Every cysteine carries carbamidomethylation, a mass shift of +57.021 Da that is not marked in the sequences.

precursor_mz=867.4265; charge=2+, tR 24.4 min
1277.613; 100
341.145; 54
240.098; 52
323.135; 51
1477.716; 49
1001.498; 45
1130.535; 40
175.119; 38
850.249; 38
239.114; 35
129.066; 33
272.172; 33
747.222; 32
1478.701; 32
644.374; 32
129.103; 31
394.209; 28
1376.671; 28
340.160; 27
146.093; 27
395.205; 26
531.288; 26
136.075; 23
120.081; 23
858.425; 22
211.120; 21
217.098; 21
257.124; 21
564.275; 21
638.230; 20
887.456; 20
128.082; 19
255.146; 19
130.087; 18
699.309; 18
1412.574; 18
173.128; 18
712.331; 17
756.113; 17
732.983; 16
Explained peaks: 175.119 is y1, 272.172 is y2, 531.288 is y5, 644.374 is y6, 887.456 is y8, 1001.498 is y9, 1130.535 is y10, 1277.613 is y11, 1376.671 is y12, 1477.716 is y13, 257.124 is b2, 255.146 is y2-NH3, 239.114 is b2-H2O, 240.098 is b2-NH3, 340.160 is b3-H2O, 341.145 is b3-NH3, 858.425 is precursor-H2O^2, 120.081 is F immonium
Sequence: QQTVFENNEISATPR (99%)
Molecular formula: C73H116N22O27 | Calculated monoisotopic mass: 1732.8380 Da | Backbone bonds with an ion: 10 of 14 | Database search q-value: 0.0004 | Protein's organism: Plasmodium falciparum | Measured neutral mass: 1732.838 Da | Residues the ladder does not order: N8-E9, S11-T13

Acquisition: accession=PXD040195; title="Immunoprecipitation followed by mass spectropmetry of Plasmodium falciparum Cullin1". Sample origin: Plasmodium falciparum 3D7. Digestion: trypsin. Recorded with HCD fragmentation (instrument: Q Exactive HF).